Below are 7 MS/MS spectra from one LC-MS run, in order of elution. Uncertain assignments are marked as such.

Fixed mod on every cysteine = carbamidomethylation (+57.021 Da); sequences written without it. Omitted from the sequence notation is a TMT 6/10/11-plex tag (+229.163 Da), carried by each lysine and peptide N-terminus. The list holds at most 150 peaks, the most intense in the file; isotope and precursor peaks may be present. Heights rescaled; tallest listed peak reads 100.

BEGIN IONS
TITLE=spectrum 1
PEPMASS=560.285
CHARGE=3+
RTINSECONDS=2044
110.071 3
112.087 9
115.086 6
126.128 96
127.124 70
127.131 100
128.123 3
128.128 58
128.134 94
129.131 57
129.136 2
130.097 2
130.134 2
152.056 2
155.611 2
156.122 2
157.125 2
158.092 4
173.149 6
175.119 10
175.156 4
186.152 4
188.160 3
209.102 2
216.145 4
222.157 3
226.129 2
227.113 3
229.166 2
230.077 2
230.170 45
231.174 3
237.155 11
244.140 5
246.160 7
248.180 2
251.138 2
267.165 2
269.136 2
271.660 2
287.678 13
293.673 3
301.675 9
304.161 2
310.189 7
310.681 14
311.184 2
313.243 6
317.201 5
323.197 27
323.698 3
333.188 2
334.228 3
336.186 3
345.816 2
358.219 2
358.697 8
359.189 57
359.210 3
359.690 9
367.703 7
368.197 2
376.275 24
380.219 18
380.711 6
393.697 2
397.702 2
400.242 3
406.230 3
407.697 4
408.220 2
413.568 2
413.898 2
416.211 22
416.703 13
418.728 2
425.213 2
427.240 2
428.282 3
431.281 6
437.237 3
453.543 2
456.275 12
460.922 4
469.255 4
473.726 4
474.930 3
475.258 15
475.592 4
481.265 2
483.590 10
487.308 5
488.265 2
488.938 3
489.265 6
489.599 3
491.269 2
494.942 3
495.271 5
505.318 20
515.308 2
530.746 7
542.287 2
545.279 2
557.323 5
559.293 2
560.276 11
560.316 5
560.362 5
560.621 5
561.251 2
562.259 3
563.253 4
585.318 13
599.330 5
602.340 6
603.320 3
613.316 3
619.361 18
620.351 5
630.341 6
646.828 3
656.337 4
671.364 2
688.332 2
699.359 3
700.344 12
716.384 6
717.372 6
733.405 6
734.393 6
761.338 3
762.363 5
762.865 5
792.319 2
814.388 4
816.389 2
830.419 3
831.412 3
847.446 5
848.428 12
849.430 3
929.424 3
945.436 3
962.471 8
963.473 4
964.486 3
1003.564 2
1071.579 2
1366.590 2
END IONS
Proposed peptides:
#1 SREN(+0.98)NN(+0.98)NNEK (confidence 60%)
#2 SREN(+0.98)N(+0.98)NNNEK (confidence 30%)
Too few site-determining ions to place the modification firmly.
Protein: Coilin (COIL, P38432) | Residues: 135-144 | Species: Homo sapiens
Peak identities (top candidate):
Imm-R-NH3	112.087
reporter	126.128
reporter	127.124
reporter	127.131
reporter	128.123
reporter	128.128
reporter	128.134
reporter	129.131
reporter	129.136
reporter	130.134
internal-N(+0.98)N	230.077
intact tag	230.170
intact tag 13C	231.174
b2²⁺	237.155
b3²⁺	301.675
b1	317.201
y4-NH3²⁺	358.697
b4²⁺	359.189
b4²⁺ 13C	359.690
y1	376.275
b5-NH3²⁺	407.697
b5²⁺	416.211
b2-NH3	456.275
b6²⁺	473.726
y2-H2O	487.308
y2	505.318
b7²⁺	530.746
b3-NH3	585.318
b3	602.340
y3	619.361
b4-H2O	699.359
b4-NH3	700.344
y4-NH3	716.384
b4	717.372
y4	733.405
b5-NH3	814.388
y5-H2O	830.419
b5	831.412
y5	848.428
y5 13C	849.430
b6-NH3	929.424
y6-NH3	945.436
y6	962.471
y6 13C	963.473

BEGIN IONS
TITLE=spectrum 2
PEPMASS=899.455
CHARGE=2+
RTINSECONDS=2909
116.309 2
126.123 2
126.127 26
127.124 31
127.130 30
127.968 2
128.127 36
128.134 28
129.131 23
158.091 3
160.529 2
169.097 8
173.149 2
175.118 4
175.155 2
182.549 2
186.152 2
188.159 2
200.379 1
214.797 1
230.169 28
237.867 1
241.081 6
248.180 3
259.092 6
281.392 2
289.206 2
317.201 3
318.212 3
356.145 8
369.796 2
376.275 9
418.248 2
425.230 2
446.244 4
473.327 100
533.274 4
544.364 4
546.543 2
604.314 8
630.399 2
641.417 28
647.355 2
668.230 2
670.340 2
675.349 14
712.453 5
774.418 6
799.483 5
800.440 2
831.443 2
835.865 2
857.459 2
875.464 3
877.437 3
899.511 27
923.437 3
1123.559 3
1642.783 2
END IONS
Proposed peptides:
#1 SQ(+0.98)SAAVTPSSTTSSTR (confidence 99%)
Bonds covered: 8 of 15 | Protein: Proteasomal ubiquitin receptor ADRM1 (ADRM1, Q16186) | Residues: 211-226 | Species: Homo sapiens
Peak identities:
reporter	126.123
reporter	126.127
reporter	127.124
reporter	127.130
reporter	128.127
reporter	128.134
reporter	129.131
y1-NH3	158.091
y1	175.118
intact tag	230.169
a1	289.206
b1	317.201
a2	418.248
b2	446.244
b3	533.274
b4	604.314
a5	647.355
b5	675.349
b6	774.418
b7-H2O	857.459
b7	875.464
y9	923.437
y11	1123.559

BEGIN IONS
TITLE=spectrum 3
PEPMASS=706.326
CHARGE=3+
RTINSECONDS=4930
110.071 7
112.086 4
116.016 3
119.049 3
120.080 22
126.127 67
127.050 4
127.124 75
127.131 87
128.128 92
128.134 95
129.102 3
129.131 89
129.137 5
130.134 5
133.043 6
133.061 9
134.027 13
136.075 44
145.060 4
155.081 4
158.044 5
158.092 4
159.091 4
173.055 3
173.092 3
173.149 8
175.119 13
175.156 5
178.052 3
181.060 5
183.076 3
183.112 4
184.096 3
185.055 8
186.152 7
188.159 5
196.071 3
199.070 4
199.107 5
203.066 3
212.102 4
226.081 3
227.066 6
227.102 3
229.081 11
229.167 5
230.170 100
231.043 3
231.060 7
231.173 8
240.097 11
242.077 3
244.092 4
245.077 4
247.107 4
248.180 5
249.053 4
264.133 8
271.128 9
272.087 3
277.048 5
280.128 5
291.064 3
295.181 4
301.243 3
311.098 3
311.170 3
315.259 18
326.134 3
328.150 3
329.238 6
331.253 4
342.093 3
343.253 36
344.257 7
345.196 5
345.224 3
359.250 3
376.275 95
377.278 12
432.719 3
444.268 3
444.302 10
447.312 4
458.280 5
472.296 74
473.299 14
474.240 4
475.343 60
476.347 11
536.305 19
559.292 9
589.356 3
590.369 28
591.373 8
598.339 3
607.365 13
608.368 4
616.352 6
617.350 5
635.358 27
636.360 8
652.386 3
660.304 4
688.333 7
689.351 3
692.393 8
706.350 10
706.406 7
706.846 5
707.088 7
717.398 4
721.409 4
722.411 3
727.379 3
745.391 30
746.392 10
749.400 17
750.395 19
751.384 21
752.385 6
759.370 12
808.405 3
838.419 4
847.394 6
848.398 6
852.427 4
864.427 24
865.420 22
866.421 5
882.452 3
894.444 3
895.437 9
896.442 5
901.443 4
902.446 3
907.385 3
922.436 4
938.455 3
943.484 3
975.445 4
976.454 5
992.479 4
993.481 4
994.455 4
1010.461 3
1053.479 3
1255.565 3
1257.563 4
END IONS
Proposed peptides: not identified

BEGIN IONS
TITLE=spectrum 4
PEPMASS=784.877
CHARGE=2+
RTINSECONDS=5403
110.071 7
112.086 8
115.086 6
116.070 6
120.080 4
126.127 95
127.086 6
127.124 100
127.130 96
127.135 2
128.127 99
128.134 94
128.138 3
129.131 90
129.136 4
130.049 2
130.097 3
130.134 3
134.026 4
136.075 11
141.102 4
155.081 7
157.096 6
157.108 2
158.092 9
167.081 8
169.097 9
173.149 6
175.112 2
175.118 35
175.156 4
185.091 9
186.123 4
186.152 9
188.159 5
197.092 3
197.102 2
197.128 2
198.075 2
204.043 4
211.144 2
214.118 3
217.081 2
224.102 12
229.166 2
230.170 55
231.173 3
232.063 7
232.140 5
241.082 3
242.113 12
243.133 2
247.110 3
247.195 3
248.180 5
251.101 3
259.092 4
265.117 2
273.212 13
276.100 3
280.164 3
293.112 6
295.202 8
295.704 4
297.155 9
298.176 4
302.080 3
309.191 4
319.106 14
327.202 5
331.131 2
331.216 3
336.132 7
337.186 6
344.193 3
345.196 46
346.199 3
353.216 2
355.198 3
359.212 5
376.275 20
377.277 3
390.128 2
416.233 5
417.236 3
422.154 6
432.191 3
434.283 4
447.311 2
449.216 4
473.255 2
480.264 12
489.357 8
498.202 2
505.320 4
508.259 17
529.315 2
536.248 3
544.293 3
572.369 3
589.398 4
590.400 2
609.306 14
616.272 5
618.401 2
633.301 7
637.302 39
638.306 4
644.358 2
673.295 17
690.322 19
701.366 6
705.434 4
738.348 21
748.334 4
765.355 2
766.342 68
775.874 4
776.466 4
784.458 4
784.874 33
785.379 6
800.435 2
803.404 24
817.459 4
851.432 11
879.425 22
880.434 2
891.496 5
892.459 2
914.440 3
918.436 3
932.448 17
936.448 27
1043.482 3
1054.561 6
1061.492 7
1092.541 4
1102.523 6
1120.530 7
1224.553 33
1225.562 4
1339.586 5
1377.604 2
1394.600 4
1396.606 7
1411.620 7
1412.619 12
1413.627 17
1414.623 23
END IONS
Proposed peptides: unassigned

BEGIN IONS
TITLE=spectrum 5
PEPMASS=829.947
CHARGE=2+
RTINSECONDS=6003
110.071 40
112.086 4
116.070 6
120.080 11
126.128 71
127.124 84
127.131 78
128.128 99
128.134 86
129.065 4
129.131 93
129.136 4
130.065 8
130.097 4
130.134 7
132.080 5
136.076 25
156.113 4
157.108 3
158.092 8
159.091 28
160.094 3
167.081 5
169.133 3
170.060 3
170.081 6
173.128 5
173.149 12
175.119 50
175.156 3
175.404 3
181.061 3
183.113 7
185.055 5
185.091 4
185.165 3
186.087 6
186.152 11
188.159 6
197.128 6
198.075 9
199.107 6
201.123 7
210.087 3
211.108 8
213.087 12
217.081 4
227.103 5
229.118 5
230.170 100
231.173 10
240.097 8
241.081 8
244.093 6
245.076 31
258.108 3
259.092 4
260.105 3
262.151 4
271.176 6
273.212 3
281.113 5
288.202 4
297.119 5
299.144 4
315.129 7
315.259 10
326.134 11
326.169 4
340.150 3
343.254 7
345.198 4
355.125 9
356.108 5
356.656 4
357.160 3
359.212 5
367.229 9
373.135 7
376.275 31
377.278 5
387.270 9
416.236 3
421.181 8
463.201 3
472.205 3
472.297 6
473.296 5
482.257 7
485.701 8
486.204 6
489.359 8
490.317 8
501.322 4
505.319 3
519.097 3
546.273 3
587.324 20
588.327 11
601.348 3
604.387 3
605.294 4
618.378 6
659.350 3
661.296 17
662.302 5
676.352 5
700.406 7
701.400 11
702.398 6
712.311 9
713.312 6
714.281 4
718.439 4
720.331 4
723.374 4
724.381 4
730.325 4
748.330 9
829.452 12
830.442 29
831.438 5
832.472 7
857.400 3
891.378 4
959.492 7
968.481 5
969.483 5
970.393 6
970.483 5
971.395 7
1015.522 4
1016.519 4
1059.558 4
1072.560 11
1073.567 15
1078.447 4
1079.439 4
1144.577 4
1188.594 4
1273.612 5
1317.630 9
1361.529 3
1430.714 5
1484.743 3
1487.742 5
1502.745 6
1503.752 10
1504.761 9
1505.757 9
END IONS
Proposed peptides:
#1 IEDLEEGQQ(+0.98)VIR (confidence 55%)
#2 IEDLEEGQ(+0.98)QVIR (confidence 40%)
Too few site-determining ions to place the modification firmly.
Protein: Cytoskeleton-associated protein 5 (CKAP5, Q14008) | Residues: 1655-1666 | Species: Homo sapiens
Peak identities (top candidate):
Imm-R-NH3	112.086
reporter	126.128
reporter	127.124
reporter	127.131
reporter	128.128
reporter	128.134
reporter	129.131
reporter	129.136
reporter	130.134
y1-H2O	157.108
y1-NH3	158.092
y1	175.119
intact tag	230.170
intact tag 13C	231.173
y2-NH3	271.176
y2	288.202
a1	315.259
b1	343.254
y3	387.270
b2	472.297
b3	587.324
b3 13C	588.327
b4	700.406
y6	701.400
y6 13C	702.398
y8	959.492
b7	1015.522
b7 13C	1016.519
y9	1072.560
b11	1484.743

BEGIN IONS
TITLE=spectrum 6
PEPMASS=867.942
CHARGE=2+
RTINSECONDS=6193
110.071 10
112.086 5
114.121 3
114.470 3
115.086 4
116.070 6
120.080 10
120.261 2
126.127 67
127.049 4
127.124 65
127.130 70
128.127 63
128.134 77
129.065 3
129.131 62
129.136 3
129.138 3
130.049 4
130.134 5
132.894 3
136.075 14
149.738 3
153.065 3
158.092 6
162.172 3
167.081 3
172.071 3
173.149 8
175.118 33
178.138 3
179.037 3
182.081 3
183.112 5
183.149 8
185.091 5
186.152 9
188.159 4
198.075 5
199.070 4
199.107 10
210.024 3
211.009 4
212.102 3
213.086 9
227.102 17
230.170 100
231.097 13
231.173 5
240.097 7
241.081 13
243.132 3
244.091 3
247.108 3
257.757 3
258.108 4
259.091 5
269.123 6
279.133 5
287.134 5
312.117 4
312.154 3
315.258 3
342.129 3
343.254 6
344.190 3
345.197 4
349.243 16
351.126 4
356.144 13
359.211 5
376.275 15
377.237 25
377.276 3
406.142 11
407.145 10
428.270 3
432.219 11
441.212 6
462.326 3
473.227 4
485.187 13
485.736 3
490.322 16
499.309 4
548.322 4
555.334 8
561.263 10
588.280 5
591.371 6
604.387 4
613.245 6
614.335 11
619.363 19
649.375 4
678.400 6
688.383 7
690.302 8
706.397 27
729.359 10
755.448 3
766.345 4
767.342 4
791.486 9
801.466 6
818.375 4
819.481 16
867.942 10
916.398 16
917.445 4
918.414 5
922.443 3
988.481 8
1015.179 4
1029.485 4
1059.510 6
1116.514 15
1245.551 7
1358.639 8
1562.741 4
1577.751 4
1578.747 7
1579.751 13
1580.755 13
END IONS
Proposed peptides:
#1 FLESLPEEEQQ(+0.98)R (confidence 90%)
#2 FLESLPEEEQ(+0.98)QR (confidence 5%)
Too few site-determining ions to place the modification firmly.
Bonds covered: 9 of 11 | Protein: Nucleolar transcription factor 1 (UBTF, P17480) | Residues: 361-372 | Species: Homo sapiens
Peak identities (top candidate):
Imm-R-NH3	112.086
Imm-F	120.080
reporter	126.127
reporter	127.124
reporter	127.130
reporter	128.127
reporter	128.134
reporter	129.131
reporter	129.136
reporter	129.138
reporter	130.134
y1-NH3	158.092
y1	175.118
intact tag	230.170
intact tag 13C	231.173
y2-NH3	287.134
a1	349.243
internal-PEE	356.144
b1	377.237
y3	432.219
a2	462.326
internal-PEEE	485.187
b2	490.322
y4	561.263
a3	591.371
internal-PEEEQ	613.245
b3	619.363
a4	678.400
b4-H2O	688.383
y5	690.302
b4	706.397
a5	791.486
b5-H2O	801.466
b5	819.481
prec²⁺	867.942
y7	916.398
y8	1029.485
y9	1116.514
y10	1245.551
y11	1358.639

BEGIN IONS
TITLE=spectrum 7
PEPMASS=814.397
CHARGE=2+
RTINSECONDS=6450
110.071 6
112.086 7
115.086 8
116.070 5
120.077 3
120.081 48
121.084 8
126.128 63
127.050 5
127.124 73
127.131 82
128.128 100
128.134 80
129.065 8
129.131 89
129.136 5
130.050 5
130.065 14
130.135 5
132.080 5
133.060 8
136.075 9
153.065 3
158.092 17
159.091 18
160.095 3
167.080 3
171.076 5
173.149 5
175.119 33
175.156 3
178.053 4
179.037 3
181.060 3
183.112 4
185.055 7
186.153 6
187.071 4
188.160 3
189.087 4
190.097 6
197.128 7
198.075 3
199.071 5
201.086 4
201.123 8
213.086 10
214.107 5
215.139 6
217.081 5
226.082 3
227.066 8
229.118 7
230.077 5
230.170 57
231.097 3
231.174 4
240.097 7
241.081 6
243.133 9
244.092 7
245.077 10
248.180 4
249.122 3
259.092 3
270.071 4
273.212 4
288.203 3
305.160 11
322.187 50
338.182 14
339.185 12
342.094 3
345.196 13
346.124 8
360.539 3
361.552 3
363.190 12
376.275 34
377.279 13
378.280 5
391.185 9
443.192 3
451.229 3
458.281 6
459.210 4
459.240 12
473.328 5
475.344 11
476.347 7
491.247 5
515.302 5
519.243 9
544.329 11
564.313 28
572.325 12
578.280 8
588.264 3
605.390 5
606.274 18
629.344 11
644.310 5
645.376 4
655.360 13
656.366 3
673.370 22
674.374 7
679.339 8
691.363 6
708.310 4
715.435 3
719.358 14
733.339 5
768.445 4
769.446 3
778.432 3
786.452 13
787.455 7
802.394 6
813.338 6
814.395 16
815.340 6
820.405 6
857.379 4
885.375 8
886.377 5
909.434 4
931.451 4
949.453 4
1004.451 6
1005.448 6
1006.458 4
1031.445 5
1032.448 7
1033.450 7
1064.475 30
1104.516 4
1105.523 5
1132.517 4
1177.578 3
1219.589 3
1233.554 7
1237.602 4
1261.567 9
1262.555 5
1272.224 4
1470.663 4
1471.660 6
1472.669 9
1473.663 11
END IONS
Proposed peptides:
#1 CQ(+0.98)SLTEDLEFR (confidence 99%)
Bonds covered: 9 of 10 | Protein: Lamin-B1 (LMNB1, P20700) | Residues: 198-208 | Species: Homo sapiens
Peak identities:
Imm-R-NH3	112.086
Imm-F	120.081
Imm-F 13C	121.084
reporter	126.128
reporter	127.124
reporter	127.131
reporter	128.128
reporter	128.134
reporter	129.131
reporter	129.136
reporter	130.135
y1-NH3	158.092
y1	175.119
intact tag	230.170
intact tag 13C	231.174
y2-NH3	305.160
y2	322.187
internal-TED	346.124
y3	451.229
internal-LTED	459.210
a2	491.247
b2	519.243
y4	564.313
a3	578.280
b3-H2O	588.264
b3	606.274
y5	679.339
a4	691.363
b4	719.358
b5-H2O	802.394
prec²⁺	814.395
b5	820.405
y7	909.434
b6	949.453
b7	1064.475

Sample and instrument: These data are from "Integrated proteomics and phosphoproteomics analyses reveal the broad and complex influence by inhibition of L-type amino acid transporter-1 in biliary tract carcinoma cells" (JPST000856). The sample material stems from Homo sapiens. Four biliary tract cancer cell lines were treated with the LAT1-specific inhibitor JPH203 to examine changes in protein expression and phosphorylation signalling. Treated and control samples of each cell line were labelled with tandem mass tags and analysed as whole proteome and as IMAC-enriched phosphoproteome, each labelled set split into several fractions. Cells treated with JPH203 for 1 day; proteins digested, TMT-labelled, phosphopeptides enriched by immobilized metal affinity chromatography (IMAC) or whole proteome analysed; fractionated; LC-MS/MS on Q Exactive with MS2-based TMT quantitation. Conditions of this sample: strain: HuCCT1; material: biliary tract cancer cells; extract: whole proteome. Protein digestion was performed with trypsin. The instrument in this experiment was Q Exactive.